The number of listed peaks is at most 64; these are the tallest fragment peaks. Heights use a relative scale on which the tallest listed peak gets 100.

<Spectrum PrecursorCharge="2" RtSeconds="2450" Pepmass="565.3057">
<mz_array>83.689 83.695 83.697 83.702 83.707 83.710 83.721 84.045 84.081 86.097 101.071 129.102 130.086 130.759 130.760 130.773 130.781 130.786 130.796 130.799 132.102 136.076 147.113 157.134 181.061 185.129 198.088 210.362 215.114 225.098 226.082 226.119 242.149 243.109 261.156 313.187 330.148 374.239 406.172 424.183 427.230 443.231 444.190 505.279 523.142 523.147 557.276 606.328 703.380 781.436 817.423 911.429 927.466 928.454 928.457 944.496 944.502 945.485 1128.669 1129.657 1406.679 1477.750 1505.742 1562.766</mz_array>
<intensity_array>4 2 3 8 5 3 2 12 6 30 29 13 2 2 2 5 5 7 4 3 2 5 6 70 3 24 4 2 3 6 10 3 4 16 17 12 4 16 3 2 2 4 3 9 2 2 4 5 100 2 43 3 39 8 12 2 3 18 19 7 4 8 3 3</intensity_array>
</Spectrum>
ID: AIQNPTMINK (near certain)
Elemental formula: C48H84N14O15S
Monoisotopic mass: 1128.5961 Da
Explained intensity: 75%
Protein: Transcription factor Sp2 (SP2, Q02086)
Taxon: Homo sapiens
Peak labels: 703.380: y_6+, 157.134: a_2+, 817.423: y_7+, 927.466: y_8-H2O+, 86.097: imm L/I, 101.071: imm Q, 185.129: b_2+, 945.485: y_8+, 261.156: y_2+, 243.109: int QN, 374.239: y_3+, 129.102: y_1-H2O+, 313.187: b_3+, 84.045: imm Q-NH3, 928.457: y_8-NH3+, 505.279: y_4+, 147.113: y_1+, 84.081: imm K-NH3, 606.328: y_5+, 443.231: int PTMI, 557.276: int PTMIN, 330.148: int PTM, 242.149: int IQ, 444.190: int NPTM, 215.114: int QN-CO, 427.230: b_4+, 130.086: y_1-NH3+

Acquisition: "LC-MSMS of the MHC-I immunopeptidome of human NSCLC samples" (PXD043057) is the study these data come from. Species of origin: Homo sapiens. Experimental condition: material: lung tumor tissue; clinical group: non-small cell lung carcinoma; extract: MHC class I immunoprecipitation (W6/32), eluted peptides. The spectra come from peptides that were not subjected to protease digestion. Instrument of acquisition: orbitrap.